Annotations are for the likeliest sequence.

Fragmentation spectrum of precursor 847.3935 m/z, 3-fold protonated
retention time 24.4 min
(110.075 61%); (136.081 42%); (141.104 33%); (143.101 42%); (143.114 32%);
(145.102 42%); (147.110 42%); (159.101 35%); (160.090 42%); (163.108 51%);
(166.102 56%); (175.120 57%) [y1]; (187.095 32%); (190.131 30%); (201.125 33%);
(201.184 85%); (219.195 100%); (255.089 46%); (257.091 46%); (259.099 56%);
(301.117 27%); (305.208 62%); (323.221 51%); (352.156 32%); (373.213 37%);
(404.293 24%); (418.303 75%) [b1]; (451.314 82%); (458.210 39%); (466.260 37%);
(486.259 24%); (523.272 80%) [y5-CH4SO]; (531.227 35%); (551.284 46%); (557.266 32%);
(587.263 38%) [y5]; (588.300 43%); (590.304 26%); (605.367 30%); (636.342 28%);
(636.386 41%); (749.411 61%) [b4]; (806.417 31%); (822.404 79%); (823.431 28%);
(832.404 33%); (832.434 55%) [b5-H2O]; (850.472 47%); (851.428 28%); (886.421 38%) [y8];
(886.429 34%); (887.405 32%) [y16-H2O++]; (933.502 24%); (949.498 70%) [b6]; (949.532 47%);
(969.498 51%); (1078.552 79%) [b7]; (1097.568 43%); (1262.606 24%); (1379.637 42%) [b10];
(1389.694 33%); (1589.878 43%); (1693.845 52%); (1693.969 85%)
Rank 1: (+304.21)-LSEDTVEADDQFGELGAHM(+15.99)R
Posterior probability: 0.90
Modified residues: an iTRAQ 8-plex tag on the N-terminus and oxidation on M19; Matched intensity: 22%; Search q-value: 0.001; Order not fixed by the main ion series: S2-D4, T5-V6, A8-D10, Q11-F12, G13-L15, G16-M19

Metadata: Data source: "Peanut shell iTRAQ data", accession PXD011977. The sample derives from Arachis hypogaea. Experimental condition: run type: fraction series; material: shell; extract: high-pH reversed-phase peptide fraction; itraq channels: mixed treatment conditions. The protease used was trypsin. MS/MS acquired on TripleTOF 5600.